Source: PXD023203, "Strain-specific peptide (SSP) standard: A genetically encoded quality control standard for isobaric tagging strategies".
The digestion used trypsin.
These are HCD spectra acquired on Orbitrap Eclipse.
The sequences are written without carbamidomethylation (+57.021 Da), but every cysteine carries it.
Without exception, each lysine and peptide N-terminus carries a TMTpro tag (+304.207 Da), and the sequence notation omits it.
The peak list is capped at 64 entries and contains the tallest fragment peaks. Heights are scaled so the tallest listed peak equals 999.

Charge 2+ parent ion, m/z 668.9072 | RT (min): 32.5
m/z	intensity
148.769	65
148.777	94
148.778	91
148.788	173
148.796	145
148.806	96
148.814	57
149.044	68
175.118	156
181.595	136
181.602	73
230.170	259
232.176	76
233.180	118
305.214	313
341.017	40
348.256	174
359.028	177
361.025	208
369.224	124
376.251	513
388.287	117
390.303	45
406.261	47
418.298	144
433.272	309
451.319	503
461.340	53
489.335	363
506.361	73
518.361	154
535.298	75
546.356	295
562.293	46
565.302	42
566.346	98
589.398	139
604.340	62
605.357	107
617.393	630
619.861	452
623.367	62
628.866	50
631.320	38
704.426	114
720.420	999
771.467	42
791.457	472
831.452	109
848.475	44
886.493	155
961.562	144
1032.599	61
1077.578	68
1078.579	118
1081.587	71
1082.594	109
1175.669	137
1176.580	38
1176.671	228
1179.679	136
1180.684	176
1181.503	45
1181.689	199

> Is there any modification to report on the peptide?
Negative.

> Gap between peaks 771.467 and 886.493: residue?
The interval measures 115.026 and matches aspartate (D), residue mass 115.027.

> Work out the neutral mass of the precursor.
From (m/z − 1.00728) × 2 we get 1335.800 Da.

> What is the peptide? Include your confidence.
AGIPQDK
Posterior probability: 0.99
Alternative assignments: none

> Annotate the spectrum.
y1 at 451.319; y2 at 566.346; y4 at 791.457; y6 at 961.562; b1 at 376.251; b2 at 433.272; b3 at 546.356; b5 at 771.467; b6 at 886.493; a1 at 348.256; a3 at 518.361; tag ion at 305.214

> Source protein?
Solute carrier family 2, facilitated glucose transporter member 9 (Slc2a9, Q3T9X0), residues 327 to 333.